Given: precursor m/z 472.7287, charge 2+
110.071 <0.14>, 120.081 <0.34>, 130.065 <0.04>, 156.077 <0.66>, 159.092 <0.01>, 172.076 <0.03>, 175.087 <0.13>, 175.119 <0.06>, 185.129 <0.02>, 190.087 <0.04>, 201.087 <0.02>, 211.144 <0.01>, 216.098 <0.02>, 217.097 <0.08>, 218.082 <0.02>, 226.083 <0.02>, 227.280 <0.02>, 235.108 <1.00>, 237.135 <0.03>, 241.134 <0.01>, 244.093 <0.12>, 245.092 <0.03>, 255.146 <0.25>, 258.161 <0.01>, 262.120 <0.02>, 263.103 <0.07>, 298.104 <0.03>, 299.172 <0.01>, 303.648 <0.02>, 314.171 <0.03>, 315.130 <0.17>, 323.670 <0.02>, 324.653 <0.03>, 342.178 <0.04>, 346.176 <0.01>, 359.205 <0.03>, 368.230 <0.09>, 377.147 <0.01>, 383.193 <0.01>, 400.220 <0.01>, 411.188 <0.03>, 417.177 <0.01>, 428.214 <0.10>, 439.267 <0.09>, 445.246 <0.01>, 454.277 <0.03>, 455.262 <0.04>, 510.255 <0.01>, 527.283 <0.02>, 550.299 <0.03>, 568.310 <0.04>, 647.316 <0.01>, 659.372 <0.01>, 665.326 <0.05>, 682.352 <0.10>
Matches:
#1 DFNEALVH (99%)
PTMs: none | Mass error: +3.1 ppm | Cleavages seen: 6 of 7 | Residues whose order the peaks leave open: D1-F2
Assignments: immonium H 110.07, immonium F 120.08, y1 156.08, internal AL 185.13, internal EA 201.09, internal NE-CO 216.10, internal NE-H2O 226.08, a2 235.11, y2-H2O 237.14, internal NE 244.09, b2-H2O 245.09, y2 255.15, internal FN 262.12, b2 263.10, internal EAL 314.17, internal NEA 315.13, y3 368.23, b3 377.15, internal NEAL 428.21, y4 439.27, y5-H2O 550.30, y5 568.31, y6-NH3 665.33, y6 682.35

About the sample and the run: The protein sample was treated with trypsin for digestion. The peptide ions were fragmented by HCD.